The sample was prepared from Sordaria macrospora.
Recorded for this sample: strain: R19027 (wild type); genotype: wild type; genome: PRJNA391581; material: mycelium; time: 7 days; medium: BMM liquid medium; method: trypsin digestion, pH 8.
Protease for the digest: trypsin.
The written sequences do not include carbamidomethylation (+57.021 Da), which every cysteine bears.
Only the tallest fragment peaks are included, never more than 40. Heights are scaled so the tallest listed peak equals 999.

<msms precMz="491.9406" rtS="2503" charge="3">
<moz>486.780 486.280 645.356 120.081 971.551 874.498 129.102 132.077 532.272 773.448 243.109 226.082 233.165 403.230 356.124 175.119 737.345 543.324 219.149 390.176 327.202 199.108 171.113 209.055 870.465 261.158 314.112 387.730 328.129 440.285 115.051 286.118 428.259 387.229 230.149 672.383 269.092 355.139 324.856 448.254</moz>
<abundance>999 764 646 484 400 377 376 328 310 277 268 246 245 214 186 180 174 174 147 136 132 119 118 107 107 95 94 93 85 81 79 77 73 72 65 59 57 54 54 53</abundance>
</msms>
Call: NQFIPTKLEVER
Match probability: 99%
Modified residues: none
Theoretical neutral mass: 1472.7987 Da
Precursor error: +0.8 ppm
Bonds covered: 9 of 11
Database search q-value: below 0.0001
Protein: Uncharacterized protein (SMACR_12071, A0A8S8ZY69)
Protein's organism: Sordaria macrospora
Fragment matches: 120.08 -> imm(F); 171.11 -> int(PT-CO); 175.12 -> y1; 199.11 -> int(PT); 226.08 -> b2-NH3; 230.15 -> int(TK); 233.17 -> int(FI-CO); 243.11 -> b2; 261.16 -> int(FI); 327.20 -> int(PTK); 387.23 -> y6++; 390.18 -> b3; 403.23 -> y3; 440.29 -> int(IPTK); 486.28 -> y8++; 532.27 -> y4; 645.36 -> y5; 773.45 -> y6; 874.50 -> y7; 971.55 -> y8